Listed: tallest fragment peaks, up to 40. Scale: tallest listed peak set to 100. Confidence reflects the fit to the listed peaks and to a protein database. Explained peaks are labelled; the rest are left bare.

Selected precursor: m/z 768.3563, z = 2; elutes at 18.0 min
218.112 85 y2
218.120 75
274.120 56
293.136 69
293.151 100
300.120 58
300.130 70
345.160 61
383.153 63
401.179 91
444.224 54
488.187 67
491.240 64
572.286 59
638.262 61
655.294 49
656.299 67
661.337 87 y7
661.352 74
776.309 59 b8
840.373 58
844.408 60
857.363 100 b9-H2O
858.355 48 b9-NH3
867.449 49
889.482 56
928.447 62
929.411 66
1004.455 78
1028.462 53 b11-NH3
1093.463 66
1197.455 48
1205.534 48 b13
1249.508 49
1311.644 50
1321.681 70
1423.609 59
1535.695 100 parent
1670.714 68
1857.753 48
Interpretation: NSPSDTSSVAVGCLAQ
Est. probability: 90%
Molecular formula: C61H102N18O26S
Monoisotopic mass: 1534.6933 Da
Matched intensity: 22%
Bonds covered: 4 of 15
Protein's organism: Homo sapiens
Precursor neutral mass: 1534.698 Da

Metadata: The specimen is from Homo sapiens. Conditions of this sample: run type: fraction series; strain: IHW09090; material: HLA-homozygous B lymphoblastoid cells; medium: RPMI with 15% fetal bovine serum and sodium pyruvate; extract: HLA-DQ-bound peptides (SPVL3 antibody affinity eluate); fraction: RP-HPLC fraction 19. No digest: the peptides were measured without adding a protease. The peptides were measured on TripleTOF 5600.